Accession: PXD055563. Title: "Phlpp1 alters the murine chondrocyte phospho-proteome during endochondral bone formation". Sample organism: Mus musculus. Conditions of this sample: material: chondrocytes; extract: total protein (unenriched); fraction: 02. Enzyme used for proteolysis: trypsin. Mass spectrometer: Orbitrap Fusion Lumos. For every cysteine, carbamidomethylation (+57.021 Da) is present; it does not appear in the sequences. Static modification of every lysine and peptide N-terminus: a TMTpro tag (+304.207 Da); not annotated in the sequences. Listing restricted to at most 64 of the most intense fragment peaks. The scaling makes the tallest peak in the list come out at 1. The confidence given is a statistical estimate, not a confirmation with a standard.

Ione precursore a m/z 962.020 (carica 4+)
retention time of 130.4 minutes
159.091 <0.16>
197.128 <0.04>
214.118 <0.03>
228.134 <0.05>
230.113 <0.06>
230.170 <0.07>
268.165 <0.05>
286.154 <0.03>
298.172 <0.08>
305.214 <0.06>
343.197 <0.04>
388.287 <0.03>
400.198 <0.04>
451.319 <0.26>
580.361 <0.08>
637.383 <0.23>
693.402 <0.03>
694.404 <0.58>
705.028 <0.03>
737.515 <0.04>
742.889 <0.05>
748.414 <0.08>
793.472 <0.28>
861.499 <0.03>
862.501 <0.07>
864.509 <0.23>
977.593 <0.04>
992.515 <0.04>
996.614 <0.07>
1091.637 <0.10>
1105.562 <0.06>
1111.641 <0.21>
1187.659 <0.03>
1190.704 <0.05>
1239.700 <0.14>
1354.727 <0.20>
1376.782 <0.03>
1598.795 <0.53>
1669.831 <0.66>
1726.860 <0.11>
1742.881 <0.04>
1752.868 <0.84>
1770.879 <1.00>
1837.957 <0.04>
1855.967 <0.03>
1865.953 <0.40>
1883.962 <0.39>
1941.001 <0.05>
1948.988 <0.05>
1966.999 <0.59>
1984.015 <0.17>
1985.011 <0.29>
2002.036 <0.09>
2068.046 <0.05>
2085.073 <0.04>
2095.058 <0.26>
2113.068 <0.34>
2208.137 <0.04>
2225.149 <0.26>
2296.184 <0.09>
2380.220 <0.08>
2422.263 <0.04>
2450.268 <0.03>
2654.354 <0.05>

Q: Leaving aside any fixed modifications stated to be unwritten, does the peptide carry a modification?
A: No.

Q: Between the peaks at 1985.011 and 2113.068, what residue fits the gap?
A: The residue matching the gap of 128.057 is glutamine (Q), residue mass 128.059.

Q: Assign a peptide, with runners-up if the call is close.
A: KMQDQDEDATLTQLATAWVNLAVGGEK
Chance of being right: 0.99

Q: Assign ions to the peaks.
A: 159.09 is immonium W, 214.12 is int VN, 228.13 is int NL, 230.11 is int TQ, 286.15 is int WV, 305.21 is tag ion, 343.20 is int LTQ, 400.20 is int WVN, 451.32 is y1, 580.36 is y2, 637.38 is y3, 694.40 is y4, 737.52 is b1, 793.47 is y5, 864.51 is y6, 977.59 is y7, 996.61 is b3, 1091.64 is y8, 1111.64 is b4, 1190.70 is y9, 1239.70 is b5, 1354.73 is b6, 1376.78 is y10, 1598.80 is b8, 1669.83 is b9, 1742.88 is a10, 1752.87 is b10-H2O, 1770.88 is b10, 1855.97 is a11, 1865.95 is b11-H2O, 1883.96 is b11, 1967.00 is b12-H2O, 1985.01 is b12, 2085.07 is a13, 2095.06 is b13-H2O, 2113.07 is b13, 2208.14 is b14-H2O, 2380.22 is b16-H2O

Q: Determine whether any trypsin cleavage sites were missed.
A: The count is 1, after K1.